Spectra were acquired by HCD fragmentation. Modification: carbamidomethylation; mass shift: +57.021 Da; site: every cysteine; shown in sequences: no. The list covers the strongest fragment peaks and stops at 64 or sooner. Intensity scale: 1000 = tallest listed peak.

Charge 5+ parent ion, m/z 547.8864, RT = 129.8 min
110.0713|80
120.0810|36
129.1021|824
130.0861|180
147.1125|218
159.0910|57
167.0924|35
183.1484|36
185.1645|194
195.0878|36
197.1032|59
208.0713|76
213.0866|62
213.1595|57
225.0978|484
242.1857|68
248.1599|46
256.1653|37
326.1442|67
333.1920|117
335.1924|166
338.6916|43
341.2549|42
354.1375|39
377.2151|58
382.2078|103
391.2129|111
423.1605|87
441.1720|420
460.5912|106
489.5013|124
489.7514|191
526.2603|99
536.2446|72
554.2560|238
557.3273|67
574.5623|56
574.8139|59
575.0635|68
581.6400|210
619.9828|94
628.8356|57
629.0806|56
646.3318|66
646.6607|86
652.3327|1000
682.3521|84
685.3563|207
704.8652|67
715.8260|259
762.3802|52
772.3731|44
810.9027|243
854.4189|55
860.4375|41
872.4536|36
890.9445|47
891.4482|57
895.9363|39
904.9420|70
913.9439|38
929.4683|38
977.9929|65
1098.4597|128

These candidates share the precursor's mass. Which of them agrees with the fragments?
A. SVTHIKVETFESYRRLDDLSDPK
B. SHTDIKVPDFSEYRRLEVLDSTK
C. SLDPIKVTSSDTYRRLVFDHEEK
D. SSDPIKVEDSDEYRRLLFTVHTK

The answer is B, SHTDIKVPDFSEYRRLEVLDSTK.

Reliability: confident
Fragment ions:
y16^3 652.3327
y1-18 129.1021
b2 225.0978
b4 441.1720
b5 554.2560
y1 147.1125
y14^3 581.6400
y17^3 685.3563
internal VL-28 185.1645
y1-17 130.0861
y3 335.1924
b7^2 391.2129
y11^3 460.5912
b7-18^2 382.2078
a5 526.2603
y15^3 619.9828
b4-18 423.1605
b6 682.3521
immonium H 110.0713
b5-18 536.2446
internal IK 242.1857
b3 326.1442
y16^2 977.9929
internal PD 213.0866
a2 197.1032
internal VL 213.1595
y2 248.1599
internal IKV 341.2549
internal HTD 354.1375
y15^2 929.4683
immonium F 120.0810